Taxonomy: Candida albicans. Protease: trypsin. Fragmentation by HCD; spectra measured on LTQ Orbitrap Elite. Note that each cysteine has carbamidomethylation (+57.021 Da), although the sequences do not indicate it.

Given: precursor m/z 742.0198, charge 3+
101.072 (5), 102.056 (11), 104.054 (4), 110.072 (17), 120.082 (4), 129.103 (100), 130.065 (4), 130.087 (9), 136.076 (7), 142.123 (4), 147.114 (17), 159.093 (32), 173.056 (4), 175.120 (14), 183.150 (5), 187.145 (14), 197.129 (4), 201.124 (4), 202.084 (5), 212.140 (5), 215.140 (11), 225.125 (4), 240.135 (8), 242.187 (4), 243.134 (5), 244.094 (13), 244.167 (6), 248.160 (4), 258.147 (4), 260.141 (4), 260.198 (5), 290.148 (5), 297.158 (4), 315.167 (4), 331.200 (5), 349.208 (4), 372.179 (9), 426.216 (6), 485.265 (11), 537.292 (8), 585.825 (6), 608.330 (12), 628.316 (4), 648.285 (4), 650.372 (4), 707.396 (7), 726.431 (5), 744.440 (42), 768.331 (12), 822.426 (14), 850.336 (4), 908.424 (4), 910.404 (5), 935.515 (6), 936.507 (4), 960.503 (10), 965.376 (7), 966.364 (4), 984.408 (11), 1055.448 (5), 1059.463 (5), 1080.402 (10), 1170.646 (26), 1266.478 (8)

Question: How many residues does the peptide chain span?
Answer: Number of residues: 20.

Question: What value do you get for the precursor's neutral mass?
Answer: It is 2223.038 Da, since (m/z − 1.00728) × 3 gives that value.

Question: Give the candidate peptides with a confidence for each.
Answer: IKEAEDEEDTELDVASTTTK (confidence 0.99)

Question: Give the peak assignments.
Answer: {"147.11": "y1", "248.16": "y2", "349.21": "y3", "537.29": "y5", "608.33": "y6", "707.40": "y7", "822.43": "y8", "935.52": "y9", "242.19": "b2", "1059.46": "b9", "129.10": "y1-H2O", "130.09": "y1-NH3", "331.20": "y3-H2O", "260.14": "y5-H2O++", "102.06": "imm E"}
Looks chimeric with: ITWDDSDDSDSPK (2+, m/z 740.81): b2 215.14, y2 244.17, y6 648.29, y9 965.38, y10 1080.40, y11 1266.48